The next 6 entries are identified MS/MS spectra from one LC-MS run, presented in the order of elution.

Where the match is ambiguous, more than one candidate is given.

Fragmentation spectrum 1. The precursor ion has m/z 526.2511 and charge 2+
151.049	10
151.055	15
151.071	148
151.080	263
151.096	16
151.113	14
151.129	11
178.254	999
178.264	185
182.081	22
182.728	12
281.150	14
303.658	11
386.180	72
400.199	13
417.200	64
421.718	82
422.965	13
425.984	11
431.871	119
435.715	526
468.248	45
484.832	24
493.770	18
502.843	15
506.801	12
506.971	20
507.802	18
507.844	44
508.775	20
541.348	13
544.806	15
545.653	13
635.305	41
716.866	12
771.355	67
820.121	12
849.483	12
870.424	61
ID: AHAHPQEVY (strong, 90%)
Peak assignments:
151.049	10	?
151.055	15	?
151.071	148	?
151.080	263	?
151.096	16	?
151.113	14	?
151.129	11	?
178.254	999	?
178.264	185	?
182.081	22	y1
182.728	12	?
281.150	14	y2
303.658	11	?
386.180	72	b7 2+
400.199	13	?
417.200	64	b4
421.718	82	?
422.965	13	?
425.984	11	?
431.871	119	?
435.715	526	b8 2+
468.248	45	?
484.832	24	?
493.770	18	?
502.843	15	?
506.801	12	?
506.971	20	?
507.802	18	?
507.844	44	?
508.775	20	?
541.348	13	?
544.806	15	?
545.653	13	?
635.305	41	y5
716.866	12	?
771.355	67	b7
820.121	12	?
849.483	12	?
870.424	61	b8

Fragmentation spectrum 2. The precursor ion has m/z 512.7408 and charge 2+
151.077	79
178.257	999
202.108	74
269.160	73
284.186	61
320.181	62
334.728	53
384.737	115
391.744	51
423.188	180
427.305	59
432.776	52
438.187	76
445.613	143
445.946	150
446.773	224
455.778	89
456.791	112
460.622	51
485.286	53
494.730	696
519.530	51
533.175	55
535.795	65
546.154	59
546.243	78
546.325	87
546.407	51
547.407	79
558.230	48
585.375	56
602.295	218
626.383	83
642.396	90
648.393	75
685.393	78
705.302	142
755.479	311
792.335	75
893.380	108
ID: GHYEAFSTL (strong, 90%)
Peak assignments:
151.077	79	?
178.257	999	?
202.108	74	?
269.160	73	?
284.186	61	?
320.181	62	y3
334.728	53	?
384.737	115	?
391.744	51	?
423.188	180	?
427.305	59	?
432.776	52	?
438.187	76	b8-H2O 2+
445.613	143	?
445.946	150	?
446.773	224	?
455.778	89	?
456.791	112	?
460.622	51	?
485.286	53	?
494.730	696	?
519.530	51	?
533.175	55	?
535.795	65	?
546.154	59	?
546.243	78	?
546.325	87	?
546.407	51	?
547.407	79	?
558.230	48	b5
585.375	56	?
602.295	218	?
626.383	83	?
642.396	90	?
648.393	75	?
685.393	78	?
705.302	142	b6
755.479	311	?
792.335	75	b7
893.380	108	b8

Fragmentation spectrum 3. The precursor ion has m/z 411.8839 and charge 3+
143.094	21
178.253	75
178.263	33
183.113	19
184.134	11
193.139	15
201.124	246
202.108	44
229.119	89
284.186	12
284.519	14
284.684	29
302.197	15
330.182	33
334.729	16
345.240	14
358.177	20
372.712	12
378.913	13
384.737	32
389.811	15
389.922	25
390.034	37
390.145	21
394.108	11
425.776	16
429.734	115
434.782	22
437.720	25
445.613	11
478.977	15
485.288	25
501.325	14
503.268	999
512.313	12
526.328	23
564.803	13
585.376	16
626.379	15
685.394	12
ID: DLFNGRYHVI (strong, 90%)
Peak assignments:
143.094	21	?
178.253	75	?
178.263	33	?
183.113	19	?
184.134	11	?
193.139	15	?
201.124	246	a2
202.108	44	?
229.119	89	b2
284.186	12	?
284.519	14	?
284.684	29	?
302.197	15	?
330.182	33	?
334.729	16	?
345.240	14	?
358.177	20	b3-H2O
372.712	12	y6 2+
378.913	13	?
384.737	32	?
389.811	15	?
389.922	25	?
390.034	37	?
390.145	21	?
394.108	11	?
425.776	16	?
429.734	115	y7 2+
434.782	22	?
437.720	25	?
445.613	11	?
478.977	15	?
485.288	25	?
501.325	14	?
503.268	999	y8 2+
512.313	12	?
526.328	23	?
564.803	13	?
585.376	16	?
626.379	15	?
685.394	12	?

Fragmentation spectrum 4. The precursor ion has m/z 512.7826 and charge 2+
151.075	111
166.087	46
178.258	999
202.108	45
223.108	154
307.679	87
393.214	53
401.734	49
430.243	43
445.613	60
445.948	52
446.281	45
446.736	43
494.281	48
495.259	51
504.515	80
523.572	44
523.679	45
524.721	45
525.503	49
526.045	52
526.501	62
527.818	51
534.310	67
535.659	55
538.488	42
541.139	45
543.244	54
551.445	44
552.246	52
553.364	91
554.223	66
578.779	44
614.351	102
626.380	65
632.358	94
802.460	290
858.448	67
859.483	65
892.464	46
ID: GRSAFIGIGF (strong, 90%)
Peak assignments:
151.075	111	?
166.087	46	y1
178.258	999	?
202.108	45	?
223.108	154	y2
307.679	87	b6-H2O 2+
393.214	53	y4
401.734	49	b8 2+
430.243	43	b9 2+
445.613	60	?
445.948	52	?
446.281	45	?
446.736	43	?
494.281	48	?
495.259	51	?
504.515	80	?
523.572	44	?
523.679	45	?
524.721	45	?
525.503	49	?
526.045	52	?
526.501	62	?
527.818	51	?
534.310	67	?
535.659	55	?
538.488	42	?
541.139	45	?
543.244	54	?
551.445	44	?
552.246	52	?
553.364	91	?
554.223	66	?
578.779	44	?
614.351	102	?
626.380	65	?
632.358	94	b6
802.460	290	b8
858.448	67	?
859.483	65	b9
892.464	46	?

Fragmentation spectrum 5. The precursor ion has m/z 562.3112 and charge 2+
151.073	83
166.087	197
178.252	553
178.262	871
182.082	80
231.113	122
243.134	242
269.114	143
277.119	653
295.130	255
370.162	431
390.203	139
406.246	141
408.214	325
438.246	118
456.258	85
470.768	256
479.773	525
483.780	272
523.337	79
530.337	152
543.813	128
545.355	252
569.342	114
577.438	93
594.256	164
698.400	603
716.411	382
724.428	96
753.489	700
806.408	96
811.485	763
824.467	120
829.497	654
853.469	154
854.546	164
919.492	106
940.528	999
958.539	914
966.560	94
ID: EAVRIFLEF (very strong, 99%)
Peak assignments:
151.073	83	?
166.087	197	y1
178.252	553	?
178.262	871	?
182.082	80	?
231.113	122	?
243.134	242	internal-LE
269.114	143	?
277.119	653	y2-H2O
295.130	255	y2
370.162	431	?
390.203	139	y3-H2O
406.246	141	b7-H2O 2+
408.214	325	y3
438.246	118	b4-H2O
456.258	85	b4
470.768	256	b8-H2O 2+
479.773	525	b8 2+
483.780	272	?
523.337	79	?
530.337	152	?
543.813	128	?
545.355	252	?
569.342	114	b5
577.438	93	?
594.256	164	?
698.400	603	b6-H2O
716.411	382	b6
724.428	96	?
753.489	700	?
806.408	96	?
811.485	763	b7-H2O
824.467	120	y6
829.497	654	b7
853.469	154	?
854.546	164	?
919.492	106	?
940.528	999	b8-H2O
958.539	914	b8
966.560	94	?
Probably co-isolated: GVIEKLLTSY (2+), giving y1 182.08, y2 269.11, y3 370.16, y6 724.43, b7 753.49, y7 853.47, y8 966.56

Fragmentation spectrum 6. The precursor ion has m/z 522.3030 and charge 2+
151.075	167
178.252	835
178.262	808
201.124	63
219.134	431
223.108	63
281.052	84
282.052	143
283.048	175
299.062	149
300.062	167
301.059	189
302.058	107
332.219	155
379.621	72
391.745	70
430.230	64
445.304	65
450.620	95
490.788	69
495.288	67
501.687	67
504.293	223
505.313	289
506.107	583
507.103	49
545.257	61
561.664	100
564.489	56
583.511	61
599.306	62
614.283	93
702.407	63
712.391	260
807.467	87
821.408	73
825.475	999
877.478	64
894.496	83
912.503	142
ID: EVIEQIISL (strong, 90%) / EDLIQLLSI (very weak, 5%)
More than one sequence is compatible with the scan.
Peak assignments (first sequence):
151.075	167	?
178.252	835	?
178.262	808	?
201.124	63	a2
219.134	431	y2
223.108	63	?
281.052	84	?
282.052	143	?
283.048	175	?
299.062	149	?
300.062	167	?
301.059	189	?
302.058	107	?
332.219	155	y3
379.621	72	?
391.745	70	?
430.230	64	?
445.304	65	y4
450.620	95	?
490.788	69	?
495.288	67	?
501.687	67	?
504.293	223	?
505.313	289	?
506.107	583	?
507.103	49	?
545.257	61	?
561.664	100	?
564.489	56	?
583.511	61	?
599.306	62	b5
614.283	93	?
702.407	63	y6
712.391	260	b6
807.467	87	b7-H2O
821.408	73	?
825.475	999	b7
877.478	64	?
894.496	83	b8-H2O
912.503	142	b8

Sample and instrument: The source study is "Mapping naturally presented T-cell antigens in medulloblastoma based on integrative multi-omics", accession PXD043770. The sample is from Homo sapiens. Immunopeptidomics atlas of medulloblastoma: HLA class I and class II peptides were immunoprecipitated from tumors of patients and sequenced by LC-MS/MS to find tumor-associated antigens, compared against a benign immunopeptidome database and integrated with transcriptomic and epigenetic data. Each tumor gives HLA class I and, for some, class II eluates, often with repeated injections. Experimental condition: material: brain tumor tissue; clinical group: medulloblastoma; extract: HLA class I immunoprecipitation (W6/32). Measurement was carried out with no protease digestion. The instrument in this experiment was Orbitrap Fusion Lumos; ions were fragmented by CID.